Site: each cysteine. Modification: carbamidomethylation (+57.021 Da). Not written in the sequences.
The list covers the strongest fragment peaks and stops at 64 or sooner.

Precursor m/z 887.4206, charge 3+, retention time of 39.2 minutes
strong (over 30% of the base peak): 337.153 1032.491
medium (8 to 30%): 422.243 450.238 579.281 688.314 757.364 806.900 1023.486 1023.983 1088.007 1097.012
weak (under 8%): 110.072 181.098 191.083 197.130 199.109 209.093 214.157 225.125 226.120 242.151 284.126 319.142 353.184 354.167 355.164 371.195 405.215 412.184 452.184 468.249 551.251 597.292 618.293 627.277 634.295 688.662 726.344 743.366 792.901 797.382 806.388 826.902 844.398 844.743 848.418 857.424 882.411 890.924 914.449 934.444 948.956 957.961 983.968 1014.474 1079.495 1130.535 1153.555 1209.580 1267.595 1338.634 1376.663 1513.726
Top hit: EPQLEPGEQSQVAHGTNGIHVTGGSM - 90%
Elemental formula: C110H174N34O41S | Error: +3.9 ppm | Matched intensity: 76% | Backbone bonds with an ion: 12 of 25 | From protein: Tumor necrosis factor receptor superfamily member 3 (LTBR, P36941) | Organism: Homo sapiens | Measured neutral mass: 2659.240 Da
Peak identities:
imm(H): 110.072
a2: 199.109
b2-H2O: 209.093
internal QL-CO: 214.157
internal PQ: 226.120
internal QL: 242.151
internal EPG: 284.126
b3-H2O: 337.153
internal QLE-H2O: 353.184
b3: 355.164
internal QLE: 371.195
internal PGEQ: 412.184
b4-H2O: 450.238
y5: 452.184
b4: 468.249
y6: 551.251
b5-H2O: 579.281
b5: 597.292
internal PGEQSQ: 627.277
y13(2+): 634.295
y7: 688.314
y17(2+): 826.902
y18-NH3(2+): 882.411
y18(2+): 890.924
y20(2+): 983.968
y21-H2O(2+): 1023.486
y21-NH3(2+): 1023.983
y21(2+): 1032.491
y22-H2O(2+): 1088.007
y22(2+): 1097.012
y12: 1130.535
y23(2+): 1153.555
y13: 1267.595
y14: 1338.634

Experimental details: organism=Homo sapiens. The spectra were recorded with HCD fragmentation.